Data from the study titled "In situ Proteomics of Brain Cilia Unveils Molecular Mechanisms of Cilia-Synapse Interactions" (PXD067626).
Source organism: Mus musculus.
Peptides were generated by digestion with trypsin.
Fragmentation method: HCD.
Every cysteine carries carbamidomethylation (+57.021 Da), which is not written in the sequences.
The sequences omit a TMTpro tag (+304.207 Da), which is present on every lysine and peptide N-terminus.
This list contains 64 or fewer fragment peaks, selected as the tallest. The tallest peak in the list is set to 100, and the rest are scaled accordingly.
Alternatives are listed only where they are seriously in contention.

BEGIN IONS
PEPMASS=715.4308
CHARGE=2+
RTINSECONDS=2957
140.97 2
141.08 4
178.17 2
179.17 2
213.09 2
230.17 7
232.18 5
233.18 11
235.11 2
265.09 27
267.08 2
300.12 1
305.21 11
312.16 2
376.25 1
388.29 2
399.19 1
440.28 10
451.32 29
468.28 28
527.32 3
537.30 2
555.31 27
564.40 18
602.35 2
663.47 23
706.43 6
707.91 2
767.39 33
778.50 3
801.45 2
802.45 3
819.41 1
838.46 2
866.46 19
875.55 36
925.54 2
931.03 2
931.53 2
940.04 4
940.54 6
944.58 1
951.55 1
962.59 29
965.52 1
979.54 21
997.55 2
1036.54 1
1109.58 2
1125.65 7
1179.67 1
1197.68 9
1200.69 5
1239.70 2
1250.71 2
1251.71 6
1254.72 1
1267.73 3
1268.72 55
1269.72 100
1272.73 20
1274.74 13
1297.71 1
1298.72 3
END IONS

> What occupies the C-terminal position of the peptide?
Lysine (K)

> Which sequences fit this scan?
YSPDVLK 99%

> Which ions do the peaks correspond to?
451.32 = y1 | 564.40 = y2 | 663.47 = y3 | 778.50 = y4 | 875.55 = y5 | 962.59 = y6 | 468.28 = b1 | 555.31 = b2 | 767.39 = b4 | 866.46 = b5 | 979.54 = b6 | 944.58 = y6-H2O | 537.30 = b2-H2O | 440.28 = a1 | 527.32 = a2 | 838.46 = a5 | 951.55 = a6 | 706.43 = p-H2O 2+ | 213.09 = internal-PD | 300.12 = internal-SPD | 312.16 = internal-PDV | 399.19 = internal-SPDV | 305.21 = cleaved tag